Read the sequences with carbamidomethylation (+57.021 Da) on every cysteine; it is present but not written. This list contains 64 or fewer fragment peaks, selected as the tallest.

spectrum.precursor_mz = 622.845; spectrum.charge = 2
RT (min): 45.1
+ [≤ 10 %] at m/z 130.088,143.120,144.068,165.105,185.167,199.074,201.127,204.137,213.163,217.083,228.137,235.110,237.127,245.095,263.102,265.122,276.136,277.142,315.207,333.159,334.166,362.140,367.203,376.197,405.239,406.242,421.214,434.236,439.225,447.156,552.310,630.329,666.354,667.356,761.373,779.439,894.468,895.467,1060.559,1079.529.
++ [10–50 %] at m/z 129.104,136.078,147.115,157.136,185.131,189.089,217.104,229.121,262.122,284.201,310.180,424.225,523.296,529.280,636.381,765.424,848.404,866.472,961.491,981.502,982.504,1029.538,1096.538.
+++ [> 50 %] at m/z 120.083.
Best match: AIVLSMTPQER (99%)
Mods: none; Elemental formula: C53H93N15O17S; Calculated monoisotopic mass: 1243.6595 Da; Matched intensity: 18%; Source protein: Signal recognition particle protein (ffh, A0AAW9K3P2); Position in protein: 378-388; Species: Carnobacterium maltaromaticum; Measured neutral mass: 1243.675 Da
Annotation:
* 848.404 = y7
* 185.131 = b2
* 284.201 = b3
* 961.491 = y8
* 157.136 = a2
* 529.280 = y4
* 761.373 = y6
* 630.329 = y5
* 1060.559 = y9

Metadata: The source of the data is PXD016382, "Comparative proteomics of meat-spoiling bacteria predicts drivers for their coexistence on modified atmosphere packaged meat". Recorded for this sample: material: bacterial cells; medium: meat simulation medium; time: exponential growth phase. enzyme=trypsin. Measured on Q Exactive HF-X (HCD).